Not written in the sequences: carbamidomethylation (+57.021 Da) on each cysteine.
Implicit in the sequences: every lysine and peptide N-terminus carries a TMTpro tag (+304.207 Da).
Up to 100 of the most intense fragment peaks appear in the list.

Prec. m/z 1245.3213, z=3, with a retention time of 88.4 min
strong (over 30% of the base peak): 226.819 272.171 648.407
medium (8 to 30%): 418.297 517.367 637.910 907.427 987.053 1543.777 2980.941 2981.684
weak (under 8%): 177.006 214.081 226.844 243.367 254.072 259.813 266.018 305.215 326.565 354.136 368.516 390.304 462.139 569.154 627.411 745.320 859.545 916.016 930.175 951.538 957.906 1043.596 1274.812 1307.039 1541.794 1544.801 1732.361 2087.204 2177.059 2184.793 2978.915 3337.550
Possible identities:
1. IVMPPKPDENTAALWQQLADAQSSFDPR (strong)
Molecular formula: C154[13C]14H263N39[15N]4O50S | Precursor mass error: -0.3 ppm | Intensity explained: 54% | Cleavages seen: 10 of 27 | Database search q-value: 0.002 | Measured neutral mass: 3732.942 Da | Residues whose order the peaks leave open: P4-K6, P7-T11, W15-D20, A21-D26, P27-R28
Peak assignments: 272.171: y2, 305.215: intact tag, 390.304: a1, 418.297: b1, 517.367: b2, 627.411: internal-PPK, 637.910: b6^2, 648.407: b3, 907.427: y8, 916.016: b11^2, 951.538: b12^2, 987.053: b13^2, 1043.596: b14^2, 1274.812: b6, 1543.777: y25^2

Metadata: Digestion: trypsin. Spectrometer: Orbitrap Fusion Lumos.